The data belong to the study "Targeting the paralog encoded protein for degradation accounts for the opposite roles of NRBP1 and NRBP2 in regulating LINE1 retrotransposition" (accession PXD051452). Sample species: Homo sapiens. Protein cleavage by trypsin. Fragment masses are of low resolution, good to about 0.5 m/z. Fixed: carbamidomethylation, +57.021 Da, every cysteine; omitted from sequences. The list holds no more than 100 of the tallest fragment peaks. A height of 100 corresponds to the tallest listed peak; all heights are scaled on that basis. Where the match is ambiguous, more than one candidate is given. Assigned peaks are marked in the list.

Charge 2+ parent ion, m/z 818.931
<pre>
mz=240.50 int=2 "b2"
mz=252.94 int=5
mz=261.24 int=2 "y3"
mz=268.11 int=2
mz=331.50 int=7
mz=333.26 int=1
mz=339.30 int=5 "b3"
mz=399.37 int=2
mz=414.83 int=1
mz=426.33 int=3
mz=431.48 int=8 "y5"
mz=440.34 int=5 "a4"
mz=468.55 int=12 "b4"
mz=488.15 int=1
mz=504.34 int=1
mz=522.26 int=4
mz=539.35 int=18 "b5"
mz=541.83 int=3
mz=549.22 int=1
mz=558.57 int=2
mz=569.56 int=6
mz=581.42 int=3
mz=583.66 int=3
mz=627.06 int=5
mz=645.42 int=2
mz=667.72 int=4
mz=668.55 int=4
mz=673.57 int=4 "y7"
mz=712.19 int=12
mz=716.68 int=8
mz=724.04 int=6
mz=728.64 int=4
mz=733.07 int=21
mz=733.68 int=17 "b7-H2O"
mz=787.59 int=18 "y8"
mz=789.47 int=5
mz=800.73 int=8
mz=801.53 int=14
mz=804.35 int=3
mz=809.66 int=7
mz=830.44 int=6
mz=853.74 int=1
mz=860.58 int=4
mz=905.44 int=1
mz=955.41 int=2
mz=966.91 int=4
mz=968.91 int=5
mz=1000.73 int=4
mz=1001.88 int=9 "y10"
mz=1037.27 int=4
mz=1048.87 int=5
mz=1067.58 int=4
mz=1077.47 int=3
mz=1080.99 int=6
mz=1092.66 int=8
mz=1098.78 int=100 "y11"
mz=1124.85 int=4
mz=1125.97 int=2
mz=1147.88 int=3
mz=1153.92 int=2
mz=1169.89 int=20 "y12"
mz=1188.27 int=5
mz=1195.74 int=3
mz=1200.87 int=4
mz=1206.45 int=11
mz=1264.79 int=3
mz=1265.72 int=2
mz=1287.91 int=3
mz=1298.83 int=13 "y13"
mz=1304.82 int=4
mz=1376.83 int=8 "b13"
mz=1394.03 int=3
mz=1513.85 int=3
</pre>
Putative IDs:
#1 [+26.0157]-VNVEAPDVNLEGLGGK: more likely than not, 80%
Measured neutral mass: 1635.847 Da